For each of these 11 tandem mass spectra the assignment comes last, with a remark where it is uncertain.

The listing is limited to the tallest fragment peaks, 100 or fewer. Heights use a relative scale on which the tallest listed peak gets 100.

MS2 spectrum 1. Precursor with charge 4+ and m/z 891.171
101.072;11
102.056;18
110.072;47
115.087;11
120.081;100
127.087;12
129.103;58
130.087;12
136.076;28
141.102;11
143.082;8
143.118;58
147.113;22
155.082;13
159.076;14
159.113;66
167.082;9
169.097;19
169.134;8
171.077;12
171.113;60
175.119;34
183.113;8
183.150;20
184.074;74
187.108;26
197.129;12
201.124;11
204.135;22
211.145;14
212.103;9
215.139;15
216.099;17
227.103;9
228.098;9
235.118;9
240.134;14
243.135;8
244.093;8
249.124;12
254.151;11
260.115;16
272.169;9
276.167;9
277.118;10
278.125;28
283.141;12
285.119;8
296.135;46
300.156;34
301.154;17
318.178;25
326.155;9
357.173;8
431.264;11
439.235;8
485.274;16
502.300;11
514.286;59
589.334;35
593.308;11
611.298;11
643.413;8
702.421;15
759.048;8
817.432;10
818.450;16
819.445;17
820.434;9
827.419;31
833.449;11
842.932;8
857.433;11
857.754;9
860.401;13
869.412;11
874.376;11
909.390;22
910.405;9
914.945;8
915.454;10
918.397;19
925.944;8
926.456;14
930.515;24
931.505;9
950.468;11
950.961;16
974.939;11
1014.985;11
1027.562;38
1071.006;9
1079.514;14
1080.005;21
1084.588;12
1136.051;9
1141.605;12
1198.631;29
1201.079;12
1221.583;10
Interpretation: ASHPSLPHPPMS(ph)PSSSSAISTGGLGGGPPMLSALNGK
Estimated probability: 0.85
Modified residues: phosphorylation on S12 | From protein: Sporulation protein RMD1 (NCU07558, Q7S1Z5) | Residues: 55-91 | Protein's organism: Neurospora crassa
Fragment matches: [(110.07, "Imm-H"), (129.10, "y1-H2O"), (130.09, "y1-NH3"), (147.11, "y1"), (159.08, "b2"), (187.11, "y2-NH3"), (204.14, "y2"), (212.10, "int. GGP"), (216.10, "int. TGG"), (278.13, "b3-H2O"), (296.14, "b3"), (301.15, "y3-NH3"), (318.18, "y3"), (326.16, "int. PPM"), (431.26, "y4"), (485.27, "y5-NH3"), (502.30, "y5"), (514.29, "y10²⁺"), (589.33, "y6"), (593.31, "b6"), (611.30, "b12-H3PO4²⁺"), (702.42, "y7"), (827.42, "b8"), (833.45, "y8"), (869.41, "b18-H3PO4²⁺"), (909.39, "b18-H2O²⁺"), (918.40, "b18²⁺"), (925.94, "b19-H3PO4²⁺"), (930.52, "y9"), (974.94, "b19²⁺"), (1027.56, "y10"), (1084.59, "y11"), (1141.61, "y12"), (1198.63, "y13"), (1221.58, "b12-H3PO4")]

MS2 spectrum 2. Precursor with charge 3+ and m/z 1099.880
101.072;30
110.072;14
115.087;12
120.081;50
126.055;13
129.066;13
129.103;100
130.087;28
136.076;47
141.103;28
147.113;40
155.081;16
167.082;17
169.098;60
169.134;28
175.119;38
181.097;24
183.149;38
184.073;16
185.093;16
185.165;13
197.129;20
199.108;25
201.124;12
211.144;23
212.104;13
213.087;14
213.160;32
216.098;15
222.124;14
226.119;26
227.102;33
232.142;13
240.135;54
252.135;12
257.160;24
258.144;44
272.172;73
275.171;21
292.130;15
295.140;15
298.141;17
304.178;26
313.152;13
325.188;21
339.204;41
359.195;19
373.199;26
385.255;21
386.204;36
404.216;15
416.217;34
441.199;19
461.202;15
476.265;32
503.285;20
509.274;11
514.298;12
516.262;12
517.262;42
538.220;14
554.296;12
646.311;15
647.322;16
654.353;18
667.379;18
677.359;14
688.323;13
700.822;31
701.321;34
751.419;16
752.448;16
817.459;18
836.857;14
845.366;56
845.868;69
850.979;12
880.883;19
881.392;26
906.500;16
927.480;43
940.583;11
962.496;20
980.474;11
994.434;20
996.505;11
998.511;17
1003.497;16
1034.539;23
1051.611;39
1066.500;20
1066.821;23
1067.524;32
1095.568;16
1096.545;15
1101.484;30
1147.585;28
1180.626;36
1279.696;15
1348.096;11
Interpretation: APAPLQTNLPEPSFEAEKVLS(ph)APALETGPDK
Estimated probability: 0.90
Modified residues: phosphorylation on S21 | From protein: Uncharacterized protein (NCU07685, Q7S9L7) | Residues: 338-368 | Protein's organism: Neurospora crassa
Fragment matches: [(101.07, "Imm-Q"), (120.08, "Imm-F"), (129.10, "y1-H2O"), (130.09, "y1-NH3"), (141.10, "a2"), (147.11, "y1"), (169.10, "b2"), (222.12, "b3-H2O"), (240.14, "b3"), (325.19, "int. NLP"), (339.20, "int. PLQ"), (359.20, "y3"), (416.22, "y4"), (461.20, "int. EPSF"), (517.26, "y5"), (554.30, "int. PLQTN"), (646.31, "y6"), (667.38, "int. PLQTNL"), (906.50, "b9"), (927.48, "y9"), (998.51, "y10"), (1034.54, "y20-H3PO4²⁺"), (1067.52, "y11-H3PO4"), (1147.59, "y22-H3PO4²⁺"), (1180.63, "y12-H3PO4"), (1279.70, "y13-H3PO4")]

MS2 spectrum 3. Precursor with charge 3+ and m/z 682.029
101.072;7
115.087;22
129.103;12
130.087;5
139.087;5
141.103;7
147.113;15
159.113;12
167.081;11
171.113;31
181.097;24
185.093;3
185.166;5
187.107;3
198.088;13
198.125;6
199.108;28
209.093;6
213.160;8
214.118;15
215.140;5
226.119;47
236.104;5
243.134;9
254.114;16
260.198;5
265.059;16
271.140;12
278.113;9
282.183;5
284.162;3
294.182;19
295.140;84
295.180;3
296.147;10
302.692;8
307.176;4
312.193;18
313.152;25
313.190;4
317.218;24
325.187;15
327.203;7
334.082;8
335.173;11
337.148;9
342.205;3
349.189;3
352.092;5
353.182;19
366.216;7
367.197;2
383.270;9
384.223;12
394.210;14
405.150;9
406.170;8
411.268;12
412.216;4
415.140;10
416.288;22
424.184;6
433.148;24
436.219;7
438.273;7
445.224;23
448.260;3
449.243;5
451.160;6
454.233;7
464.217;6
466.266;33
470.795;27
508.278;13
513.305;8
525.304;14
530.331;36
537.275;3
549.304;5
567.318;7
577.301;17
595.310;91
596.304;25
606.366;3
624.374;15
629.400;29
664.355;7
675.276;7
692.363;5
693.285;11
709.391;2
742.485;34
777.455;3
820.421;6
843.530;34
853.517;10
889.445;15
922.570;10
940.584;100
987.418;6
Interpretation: S(ph)PSVLEPQSVPTLVNVGLK
Estimated probability: 0.98
Modified residues: phosphorylation on S1 | From protein: Thiamine thiazole synthase (NCU06110, Q1K6I4) | Residues: 2-20 | Protein's organism: Neurospora crassa
Fragment matches: [(101.07, "Imm-Q"), (129.10, "y1-H2O"), (130.09, "y1-NH3"), (147.11, "y1"), (159.11, "y3²⁺"), (167.08, "b2-H3PO4"), (171.11, "int. GL"), (181.10, "int. PT-H2O"), (185.09, "int. PS"), (185.17, "int. VL-CO"), (187.11, "int. SV"), (198.13, "int. PQ-CO"), (199.11, "int. PT"), (213.16, "int. VL"), (214.12, "int. VN"), (215.14, "int. TL"), (226.12, "int. PQ"), (243.13, "int. LE"), (254.11, "b3-H3PO4"), (260.20, "y2"), (265.06, "b2"), (271.14, "int. NVG"), (284.16, "int. PSV"), (294.18, "int. PTL-H2O"), (295.14, "int. PQS-H2O"), (312.19, "int. PTL"), (313.15, "int. PQS"), (313.19, "int. VNV"), (317.22, "y3"), (327.20, "int. LVN"), (334.08, "b3-H2O"), (342.21, "int. VLE"), (352.09, "b3"), (353.18, "b4-H3PO4"), (384.22, "int. NVGL"), (416.29, "y4"), (433.15, "b4-H2O"), (451.16, "b4"), (466.27, "b5-H3PO4"), (470.80, "y9²⁺"), (513.31, "y5-NH3"), (525.30, "int. PTLVN"), (530.33, "y5"), (595.31, "b6-H3PO4"), (624.37, "int. PTLVNV"), (629.40, "y6"), (675.28, "b6-H2O"), (692.36, "b7-H3PO4"), (693.29, "b6"), (742.49, "y7"), (820.42, "b8-H3PO4"), (843.53, "y8"), (922.57, "y9-H2O"), (940.58, "y9"), (987.42, "b9-H2O")]

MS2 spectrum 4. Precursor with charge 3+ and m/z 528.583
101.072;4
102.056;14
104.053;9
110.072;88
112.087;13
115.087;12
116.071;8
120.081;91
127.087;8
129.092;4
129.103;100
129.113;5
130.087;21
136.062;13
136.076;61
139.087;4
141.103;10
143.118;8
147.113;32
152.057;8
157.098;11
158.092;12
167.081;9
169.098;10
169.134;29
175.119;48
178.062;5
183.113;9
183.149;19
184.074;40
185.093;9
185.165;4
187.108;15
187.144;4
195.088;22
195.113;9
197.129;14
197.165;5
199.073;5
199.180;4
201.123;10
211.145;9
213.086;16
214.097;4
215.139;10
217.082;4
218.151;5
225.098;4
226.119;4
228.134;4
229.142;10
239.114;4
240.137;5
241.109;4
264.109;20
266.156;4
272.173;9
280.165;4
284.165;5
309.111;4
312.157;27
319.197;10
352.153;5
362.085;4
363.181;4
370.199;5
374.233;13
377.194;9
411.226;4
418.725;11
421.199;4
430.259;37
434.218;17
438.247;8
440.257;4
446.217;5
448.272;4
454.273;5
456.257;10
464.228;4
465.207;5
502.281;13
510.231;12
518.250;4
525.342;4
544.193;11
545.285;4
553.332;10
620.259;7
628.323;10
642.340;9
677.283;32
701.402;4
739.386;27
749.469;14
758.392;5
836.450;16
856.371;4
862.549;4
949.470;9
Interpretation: GHS(ph)LSVSPPWHTAK
Estimated probability: 0.90
Modified residues: phosphorylation on S3 | From protein: F-box/WD-40 domain-containing protein 2 (fwd-2, Q7S199) | Residues: 31-44 | Protein's organism: Neurospora crassa
Fragment matches: [(110.07, "Imm-H"), (129.10, "y1-H2O"), (130.09, "y1-NH3"), (147.11, "y1"), (195.09, "b2"), (201.12, "y2-NH3"), (218.15, "y2"), (264.11, "b3-H3PO4"), (319.20, "y3"), (362.09, "b3"), (370.20, "y6²⁺"), (377.19, "b4-H3PO4"), (418.73, "y7²⁺"), (421.20, "int. PWH"), (438.25, "y4-H2O"), (456.26, "y4"), (464.23, "b5-H3PO4"), (518.25, "int. PPWH"), (544.19, "b5-H2O"), (642.34, "y5"), (739.39, "y6"), (836.45, "y7")]

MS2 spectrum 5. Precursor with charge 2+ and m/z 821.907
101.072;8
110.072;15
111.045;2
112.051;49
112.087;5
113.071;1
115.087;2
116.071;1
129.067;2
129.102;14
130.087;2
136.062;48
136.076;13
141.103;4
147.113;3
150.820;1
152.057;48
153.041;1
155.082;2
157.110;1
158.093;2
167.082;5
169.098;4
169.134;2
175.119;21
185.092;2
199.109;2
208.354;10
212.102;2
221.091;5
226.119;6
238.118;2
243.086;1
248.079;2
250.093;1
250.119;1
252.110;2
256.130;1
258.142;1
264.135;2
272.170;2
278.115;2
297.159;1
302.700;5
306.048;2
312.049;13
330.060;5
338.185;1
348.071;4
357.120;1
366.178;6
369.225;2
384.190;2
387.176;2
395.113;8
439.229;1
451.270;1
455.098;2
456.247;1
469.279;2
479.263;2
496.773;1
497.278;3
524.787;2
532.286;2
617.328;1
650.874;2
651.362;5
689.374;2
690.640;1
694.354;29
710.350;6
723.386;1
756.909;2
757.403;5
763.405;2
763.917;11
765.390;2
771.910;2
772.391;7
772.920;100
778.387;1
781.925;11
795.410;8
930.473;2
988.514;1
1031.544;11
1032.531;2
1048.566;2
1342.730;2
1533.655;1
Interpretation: APQSIPRPPS(ph)AQASR
Estimated probability: 0.95
Modified residues: phosphorylation on S10 | From protein: Inner centromere protein ARK-binding domain-containing protein (NCU05211, Q7S9C3) | Residues: 1034-1048 | Protein's organism: Neurospora crassa
Fragment matches: [(101.07, "Imm-Q"), (112.09, "Imm-R-NH3"), (141.10, "a2"), (157.11, "y1-H2O"), (158.09, "y1-NH3"), (169.10, "b2"), (175.12, "y1"), (297.16, "b3"), (366.18, "b4-H2O"), (384.19, "b4"), (469.28, "a5"), (479.26, "b5-H2O"), (497.28, "b5"), (524.79, "y10-H3PO4²⁺"), (532.29, "y5"), (772.92, "precursor-H3PO4²⁺"), (795.41, "y8-H3PO4"), (1048.57, "y10-H3PO4")]

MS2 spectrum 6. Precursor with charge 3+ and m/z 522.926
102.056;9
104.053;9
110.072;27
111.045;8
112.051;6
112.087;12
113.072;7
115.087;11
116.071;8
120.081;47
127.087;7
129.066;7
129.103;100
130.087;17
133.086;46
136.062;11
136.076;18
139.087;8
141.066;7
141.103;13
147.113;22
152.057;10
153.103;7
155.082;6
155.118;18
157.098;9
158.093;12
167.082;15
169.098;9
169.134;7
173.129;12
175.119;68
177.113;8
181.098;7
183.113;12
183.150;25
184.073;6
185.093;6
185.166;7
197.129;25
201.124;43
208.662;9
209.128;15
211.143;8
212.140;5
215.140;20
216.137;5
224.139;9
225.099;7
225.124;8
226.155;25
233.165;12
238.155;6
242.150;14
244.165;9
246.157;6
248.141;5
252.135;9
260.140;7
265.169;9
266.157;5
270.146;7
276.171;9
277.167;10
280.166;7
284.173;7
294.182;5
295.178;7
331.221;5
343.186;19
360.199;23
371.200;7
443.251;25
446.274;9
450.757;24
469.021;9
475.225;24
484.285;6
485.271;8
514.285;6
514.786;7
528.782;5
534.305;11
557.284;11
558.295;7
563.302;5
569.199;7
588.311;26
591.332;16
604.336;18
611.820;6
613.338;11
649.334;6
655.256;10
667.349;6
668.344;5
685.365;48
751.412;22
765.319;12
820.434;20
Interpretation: KSS(ph)GELTVPLDNAR
Estimated probability: 0.70
Competing matches: KS(ph)SGELTVPLDNAR [0.15]
The peaks do not settle the modification site.
From protein: Dimethylaniline monooxygenase (NCU10387, A7UX00) | Residues: 230-243 | Protein's organism: Neurospora crassa
Fragment matches (best match): [(102.06, "Imm-E"), (112.09, "Imm-R-NH3"), (158.09, "y1-NH3"), (175.12, "y1"), (216.14, "b2"), (246.16, "y2"), (343.19, "y6²⁺"), (360.20, "y3"), (443.25, "y8²⁺"), (475.23, "y4"), (569.20, "b5"), (588.31, "y5"), (667.35, "y6-H2O"), (668.34, "y6-NH3"), (685.37, "y6"), (765.32, "b7-H2O")]

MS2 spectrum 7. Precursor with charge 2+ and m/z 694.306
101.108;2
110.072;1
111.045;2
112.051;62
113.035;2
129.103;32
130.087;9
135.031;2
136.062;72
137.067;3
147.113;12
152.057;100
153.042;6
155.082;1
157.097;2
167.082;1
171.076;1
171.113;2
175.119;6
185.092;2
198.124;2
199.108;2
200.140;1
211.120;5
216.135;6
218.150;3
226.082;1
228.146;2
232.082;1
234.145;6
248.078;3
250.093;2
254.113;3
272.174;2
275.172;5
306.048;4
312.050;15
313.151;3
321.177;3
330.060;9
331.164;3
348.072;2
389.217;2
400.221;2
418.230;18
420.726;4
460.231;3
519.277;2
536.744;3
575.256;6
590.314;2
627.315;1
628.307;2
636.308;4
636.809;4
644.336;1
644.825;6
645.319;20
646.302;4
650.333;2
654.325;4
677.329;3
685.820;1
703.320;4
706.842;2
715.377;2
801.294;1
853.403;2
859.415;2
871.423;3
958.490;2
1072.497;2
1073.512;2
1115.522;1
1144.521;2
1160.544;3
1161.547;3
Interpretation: ARYS(ph)DAGPTNGAK
Estimated probability: 0.99
Modified residues: phosphorylation on S4 | From protein: Bromodomain protein-1 (bdp-1, Q7S8S6) | Residues: 309-321 | Protein's organism: Neurospora crassa
Fragment matches: [(101.11, "Imm-K"), (129.10, "y1-H2O"), (130.09, "y1-NH3"), (147.11, "y1"), (200.14, "y2-H2O"), (211.12, "b2-NH3"), (218.15, "y2"), (228.15, "b2"), (275.17, "y3"), (389.22, "y4"), (460.23, "b4-H3PO4"), (536.74, "b11-H3PO4²⁺"), (575.26, "b5-H3PO4"), (627.32, "y7-NH3"), (644.34, "y7"), (645.32, "precursor-H3PO4²⁺"), (646.30, "b6-H3PO4"), (703.32, "b7-H3PO4"), (715.38, "y8"), (801.29, "b7")]

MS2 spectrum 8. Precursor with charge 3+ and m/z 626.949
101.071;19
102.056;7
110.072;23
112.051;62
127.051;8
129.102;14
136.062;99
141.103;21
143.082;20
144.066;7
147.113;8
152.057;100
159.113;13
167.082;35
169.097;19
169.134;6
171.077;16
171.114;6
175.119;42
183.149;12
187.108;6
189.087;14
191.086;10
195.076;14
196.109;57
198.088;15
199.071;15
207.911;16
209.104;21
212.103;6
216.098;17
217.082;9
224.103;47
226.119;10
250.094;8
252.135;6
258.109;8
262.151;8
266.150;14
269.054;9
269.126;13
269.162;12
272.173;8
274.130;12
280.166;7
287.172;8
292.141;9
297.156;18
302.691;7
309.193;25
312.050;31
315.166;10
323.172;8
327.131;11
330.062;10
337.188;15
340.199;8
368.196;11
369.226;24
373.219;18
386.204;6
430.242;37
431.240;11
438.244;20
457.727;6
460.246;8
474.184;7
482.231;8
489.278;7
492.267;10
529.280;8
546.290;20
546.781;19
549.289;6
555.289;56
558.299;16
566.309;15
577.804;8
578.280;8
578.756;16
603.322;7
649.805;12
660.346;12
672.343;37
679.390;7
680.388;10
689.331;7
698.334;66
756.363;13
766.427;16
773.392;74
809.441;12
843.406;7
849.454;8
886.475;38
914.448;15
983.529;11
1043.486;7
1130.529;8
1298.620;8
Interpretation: AGSVAPPASEAS(ph)GGGGGGAVSR
Estimated probability: 0.98
Modified residues: phosphorylation on S12 | From protein: Nuclear condensin complex subunit 3 (NCU06216, Q7SBA7) | Residues: 1003-1024 | Protein's organism: Neurospora crassa
Fragment matches: [(101.07, "a2"), (102.06, "Imm-E"), (175.12, "y1"), (198.09, "b3-H2O"), (216.10, "b3"), (262.15, "y2"), (287.17, "a4"), (297.16, "b4-H2O"), (315.17, "b4"), (368.20, "b5-H2O"), (386.20, "b5"), (457.73, "y12-H3PO4²⁺"), (489.28, "y5"), (603.32, "y7"), (649.81, "y16-H3PO4²⁺"), (660.35, "y8"), (698.33, "y17-H3PO4²⁺"), (843.41, "y11-H3PO4"), (914.45, "y12-H3PO4"), (1043.49, "y13-H3PO4"), (1130.53, "y14-H3PO4"), (1298.62, "y16-H3PO4")]

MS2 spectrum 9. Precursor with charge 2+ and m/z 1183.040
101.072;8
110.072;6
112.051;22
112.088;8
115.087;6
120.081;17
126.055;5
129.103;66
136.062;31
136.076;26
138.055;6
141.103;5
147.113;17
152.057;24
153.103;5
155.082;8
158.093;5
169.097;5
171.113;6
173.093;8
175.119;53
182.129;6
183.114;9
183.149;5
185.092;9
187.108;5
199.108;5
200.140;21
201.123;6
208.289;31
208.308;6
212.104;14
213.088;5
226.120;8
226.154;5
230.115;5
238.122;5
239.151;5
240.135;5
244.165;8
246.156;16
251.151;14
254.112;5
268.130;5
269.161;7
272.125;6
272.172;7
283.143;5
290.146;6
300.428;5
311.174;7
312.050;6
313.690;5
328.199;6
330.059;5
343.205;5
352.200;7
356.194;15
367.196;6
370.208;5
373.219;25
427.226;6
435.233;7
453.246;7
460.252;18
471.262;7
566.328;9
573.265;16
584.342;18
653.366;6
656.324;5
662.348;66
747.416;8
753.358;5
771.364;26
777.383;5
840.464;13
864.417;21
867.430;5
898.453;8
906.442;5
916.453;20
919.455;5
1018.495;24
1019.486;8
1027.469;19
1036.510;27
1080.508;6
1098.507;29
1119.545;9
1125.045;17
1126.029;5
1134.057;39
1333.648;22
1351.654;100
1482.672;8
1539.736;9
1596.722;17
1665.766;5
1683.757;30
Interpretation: KAS(ph)TTISGGMPGVAYSDTTSPTR
Estimated probability: 0.50
Competing matches: KASTT(ph)ISGGMPGVAYSDTTSPTR [0.20]; KAST(ph)TISGGMPGVAYSDTTSPTR [0.20]; KASTTIS(ph)GGMPGVAYSDTTSPTR [0.05]
The peaks do not settle the modification site.
From protein: Uncharacterized protein (NCU01846, V5IPE0) | Residues: 275-297 | Protein's organism: Neurospora crassa
Fragment matches (best match): [(112.09, "Imm-R-NH3"), (136.08, "Imm-Y"), (155.08, "int. PG"), (158.09, "y1-NH3"), (171.11, "int. VA"), (175.12, "y1"), (182.13, "b2-H2O"), (183.11, "b2-NH3"), (185.09, "int. SP"), (199.11, "int. PT"), (200.14, "b2"), (201.12, "int. IS"), (269.16, "b3-H3PO4"), (356.19, "y3-NH3"), (370.21, "b4-H3PO4"), (373.22, "y3"), (460.25, "y4"), (471.26, "b5-H3PO4"), (584.34, "b6-H3PO4"), (662.35, "y6"), (777.38, "y7"), (864.42, "y8"), (916.45, "b10-H3PO4"), (1027.47, "y9"), (1080.51, "y10-H2O"), (1098.51, "y10"), (1134.06, "precursor-H3PO4²⁺"), (1333.65, "y13-H2O"), (1351.65, "y13"), (1482.67, "y14"), (1539.74, "y15"), (1596.72, "y16"), (1665.77, "y17-H2O"), (1683.76, "y17")]

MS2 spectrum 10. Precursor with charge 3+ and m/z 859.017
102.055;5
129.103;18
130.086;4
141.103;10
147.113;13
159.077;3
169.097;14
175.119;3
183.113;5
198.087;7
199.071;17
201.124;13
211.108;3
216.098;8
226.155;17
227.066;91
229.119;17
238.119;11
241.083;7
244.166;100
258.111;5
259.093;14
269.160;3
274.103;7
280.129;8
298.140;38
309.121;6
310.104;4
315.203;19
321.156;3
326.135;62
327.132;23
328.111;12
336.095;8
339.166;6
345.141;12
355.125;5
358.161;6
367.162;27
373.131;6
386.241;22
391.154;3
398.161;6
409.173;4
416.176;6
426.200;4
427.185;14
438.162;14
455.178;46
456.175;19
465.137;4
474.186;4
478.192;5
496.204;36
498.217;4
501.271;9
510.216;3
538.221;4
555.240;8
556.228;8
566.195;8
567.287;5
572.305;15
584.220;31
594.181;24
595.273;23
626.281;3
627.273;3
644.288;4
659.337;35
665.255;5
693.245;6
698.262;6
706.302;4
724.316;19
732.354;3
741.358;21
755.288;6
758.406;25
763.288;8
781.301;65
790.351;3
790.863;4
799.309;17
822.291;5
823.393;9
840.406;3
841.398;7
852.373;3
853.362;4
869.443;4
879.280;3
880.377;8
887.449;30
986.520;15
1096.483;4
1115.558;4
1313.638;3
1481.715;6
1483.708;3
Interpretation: (ac)-S(ph)DVEENTVPAS(ph)EEVEVSADAAPK
Estimated probability: 0.99
Modified residues: acetylation on the N-terminus, phosphorylation on S1 and phosphorylation on S11 | From protein: 40S ribosomal protein S12 (NCU06432, Q7RV74) | Residues: 2-24 | Protein's organism: Neurospora crassa
Fragment matches: [(102.06, "Imm-E"), (129.10, "y1-H2O"), (130.09, "y1-NH3"), (141.10, "int. PA-CO"), (147.11, "y1"), (159.08, "int. SA"), (169.10, "int. PA"), (183.11, "int. TV-H2O"), (198.09, "int. NT-H2O"), (201.12, "int. TV"), (211.11, "int. VE-H2O"), (216.10, "int. NT"), (226.16, "y2-H2O"), (227.07, "b2-H3PO4"), (229.12, "int. VE"), (241.08, "int. EE-H2O"), (244.17, "y2"), (258.11, "int. ADA"), (259.09, "int. EE"), (274.10, "int. SAD"), (315.20, "y3"), (326.14, "b3-H3PO4"), (327.13, "int. ENT-H2O"), (336.10, "int. PAS(ph)"), (345.14, "int. ENT"), (358.16, "int. VEE"), (386.24, "y4"), (455.18, "b4-H3PO4"), (465.14, "int. PAS(ph)E"), (474.19, "int. EENT"), (501.27, "y5"), (572.31, "y6"), (584.22, "b5-H3PO4"), (594.18, "int. PAS(ph)EE"), (659.34, "y7"), (698.26, "b6-H3PO4"), (706.30, "y13²⁺"), (741.36, "y15-H3PO4²⁺"), (758.41, "y8"), (790.35, "y15²⁺"), (799.31, "b7-H3PO4"), (869.44, "y9-H2O"), (879.28, "b7-H2O"), (887.45, "y9"), (986.52, "y10"), (1115.56, "y11"), (1481.72, "y15-H3PO4")]

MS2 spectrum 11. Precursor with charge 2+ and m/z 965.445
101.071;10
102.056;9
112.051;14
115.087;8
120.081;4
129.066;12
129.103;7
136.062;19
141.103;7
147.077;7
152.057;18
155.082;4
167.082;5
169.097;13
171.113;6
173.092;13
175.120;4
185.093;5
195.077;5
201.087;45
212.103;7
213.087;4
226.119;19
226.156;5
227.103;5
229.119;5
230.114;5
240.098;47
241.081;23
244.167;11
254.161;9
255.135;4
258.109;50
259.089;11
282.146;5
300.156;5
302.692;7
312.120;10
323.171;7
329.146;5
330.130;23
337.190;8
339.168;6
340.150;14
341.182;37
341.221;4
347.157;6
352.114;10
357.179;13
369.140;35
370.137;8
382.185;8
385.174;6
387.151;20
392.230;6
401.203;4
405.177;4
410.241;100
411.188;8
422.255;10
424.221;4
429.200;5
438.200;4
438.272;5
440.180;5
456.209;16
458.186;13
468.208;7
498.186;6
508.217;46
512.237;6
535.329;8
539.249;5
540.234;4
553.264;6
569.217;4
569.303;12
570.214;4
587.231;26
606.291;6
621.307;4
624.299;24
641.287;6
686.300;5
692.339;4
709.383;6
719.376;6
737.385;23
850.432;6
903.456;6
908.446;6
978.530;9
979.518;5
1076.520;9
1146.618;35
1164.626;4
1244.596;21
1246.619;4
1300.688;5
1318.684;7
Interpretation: AEEQEVPAPASEAIPS(ph)PK
Estimated probability: 0.99
Modified residues: phosphorylation on S16 | From protein: Histone-lysine N-methyltransferase, H3 lysine-36 specific (set-2, Q7RZU4) | Residues: 819-836 | Protein's organism: Neurospora crassa
Fragment matches: [(101.07, "Imm-Q"), (102.06, "Imm-E"), (129.10, "y1-H2O"), (173.09, "a2"), (201.09, "b2"), (226.16, "y2-H2O"), (244.17, "y2"), (312.12, "b3-H2O"), (330.13, "b3"), (337.19, "int. PAPA"), (339.17, "int. QEV-H2O"), (357.18, "int. QEV"), (369.14, "int. EEQ-H2O"), (385.17, "int. PASE"), (387.15, "int. EEQ"), (401.20, "int. SEAI"), (410.24, "y4-H3PO4"), (424.22, "int. PAPAS"), (440.18, "b4-H2O"), (456.21, "int. PASEA"), (458.19, "b4"), (508.22, "y4"), (553.26, "int. PAPASE"), (569.22, "b5-H2O"), (587.23, "b5"), (621.31, "y5"), (686.30, "b6"), (692.34, "y6"), (978.53, "y10-H3PO4"), (1146.62, "y12-H3PO4"), (1244.60, "y12")]

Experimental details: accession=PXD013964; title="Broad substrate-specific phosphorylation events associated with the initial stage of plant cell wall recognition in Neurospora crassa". Sample: Neurospora crassa. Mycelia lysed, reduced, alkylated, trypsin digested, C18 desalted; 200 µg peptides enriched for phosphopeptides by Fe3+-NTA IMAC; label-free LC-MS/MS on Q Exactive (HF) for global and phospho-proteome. The protease used was trypsin.